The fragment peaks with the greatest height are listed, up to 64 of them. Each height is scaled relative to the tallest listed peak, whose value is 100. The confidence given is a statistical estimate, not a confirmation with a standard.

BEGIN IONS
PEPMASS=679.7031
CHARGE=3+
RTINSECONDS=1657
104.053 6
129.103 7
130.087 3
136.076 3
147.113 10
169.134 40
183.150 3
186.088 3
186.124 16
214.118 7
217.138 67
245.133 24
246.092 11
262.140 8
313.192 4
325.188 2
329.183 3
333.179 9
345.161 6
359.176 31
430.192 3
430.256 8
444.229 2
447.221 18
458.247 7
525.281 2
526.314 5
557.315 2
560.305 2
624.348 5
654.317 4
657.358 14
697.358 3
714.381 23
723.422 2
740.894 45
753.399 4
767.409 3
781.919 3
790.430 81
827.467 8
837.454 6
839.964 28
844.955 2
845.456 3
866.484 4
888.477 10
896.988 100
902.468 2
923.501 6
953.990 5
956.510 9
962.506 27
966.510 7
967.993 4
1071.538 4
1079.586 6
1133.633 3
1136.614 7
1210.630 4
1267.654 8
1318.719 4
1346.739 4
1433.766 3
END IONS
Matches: {"IMNVVGRPVDELGPINADK": "very high, 99%"}
Matched intensity: 81%; Protein: ATP synthase subunit beta (atpD, Q72E04); Precursor neutral mass: 2036.087 Da
Annotated peaks: 147.113 y1, 262.140 y2, 333.179 y3, 447.221 y4, 560.305 y5, 657.358 y6, 329.183 y6 2+, 714.381 y7, 827.467 y8, 956.510 y9, 1071.538 y10, 1267.654 y12, 740.894 y14 2+, 790.430 y15 2+, 839.964 y16 2+, 896.988 y17 2+, 962.506 y18 2+, 245.133 b2, 359.176 b3, 458.247 b4, 557.315 b5, 1210.630 b11, 888.477 b17 2+, 129.103 y1-H2O, 130.087 y1-NH3, 430.192 y4-NH3, 697.358 y7-NH3, 781.919 y15-NH3 2+, 953.990 y18-NH3 2+, 217.138 a2, 186.088 int NA, 186.124 int NV-CO, 214.118 int NV, 246.092 int MN, 325.188 int PIN, 345.161 int MNV, 444.229 int MNVV, 104.053 M immonium

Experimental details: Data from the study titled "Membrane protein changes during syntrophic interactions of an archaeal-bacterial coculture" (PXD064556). The study's record names Nitratidesulfovibrio vulgaris str. Hildenborough and Methanococcus maripaludis S2. The sample: material: whole cells; medium: CCMA medium, anaerobic, 37 °C; time: stationary phase. Digestion: trypsin. MS instrument: Orbitrap Exploris 480 | fragmentation: HCD.